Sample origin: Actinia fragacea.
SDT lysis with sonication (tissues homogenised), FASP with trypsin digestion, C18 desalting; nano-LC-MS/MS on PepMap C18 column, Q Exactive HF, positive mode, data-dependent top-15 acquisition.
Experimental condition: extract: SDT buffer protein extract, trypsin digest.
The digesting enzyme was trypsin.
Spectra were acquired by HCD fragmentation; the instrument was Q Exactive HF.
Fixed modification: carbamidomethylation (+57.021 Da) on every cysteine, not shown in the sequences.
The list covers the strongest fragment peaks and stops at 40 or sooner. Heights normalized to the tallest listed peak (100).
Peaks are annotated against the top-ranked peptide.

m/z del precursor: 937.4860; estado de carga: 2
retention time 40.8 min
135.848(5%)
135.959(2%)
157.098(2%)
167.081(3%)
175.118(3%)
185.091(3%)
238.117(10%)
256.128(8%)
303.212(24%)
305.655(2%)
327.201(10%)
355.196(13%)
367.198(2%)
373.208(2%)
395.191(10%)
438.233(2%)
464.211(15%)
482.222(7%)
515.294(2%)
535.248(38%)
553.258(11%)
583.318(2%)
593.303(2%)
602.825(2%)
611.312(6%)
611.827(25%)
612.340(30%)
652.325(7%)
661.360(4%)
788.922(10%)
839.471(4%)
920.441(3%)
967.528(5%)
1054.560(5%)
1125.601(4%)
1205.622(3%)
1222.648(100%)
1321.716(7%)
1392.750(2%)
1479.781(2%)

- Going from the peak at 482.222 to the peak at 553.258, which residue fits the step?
  A gap of 71.036 fits alanine (A), residue mass 71.037.

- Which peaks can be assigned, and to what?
  175.118 is y1, 303.212 is y2, 515.294 is y4, 612.340 is y5, 839.471 is y8, 967.528 is y10, 1054.560 is y11, 1125.601 is y12, 1222.648 is y13, 611.827 is y13++, 1321.716 is y14, 661.360 is y14++, 1392.750 is y15, 1479.781 is y16, 788.922 is y17++, 395.191 is b4, 482.222 is b5, 553.258 is b6, 652.325 is b7, 1205.622 is y13-NH3, 602.825 is y13-H2O++, 464.211 is b5-H2O, 535.248 is b6-H2O, 367.198 is a4, 157.098 is int. PS-CO, 167.081 is int. PS-H2O, 185.091 is int. PS, 238.117 is int. PSA-H2O, 256.128 is int. PSA, 355.196 is int. VPSA, 438.233 is int. PPDK

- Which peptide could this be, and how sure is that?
  [-17.0265]-QSVPSAVPASGAGGLPPDKR, probability 0.99

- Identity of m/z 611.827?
  It is y13++ at m/z 611.827: the last 13 residues (PASGAGGLPPDKR), charge 2+.

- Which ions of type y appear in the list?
  y1, y2, y4, y5, y8, y10, y11, y12, y13, y14, y15, y16 and y17.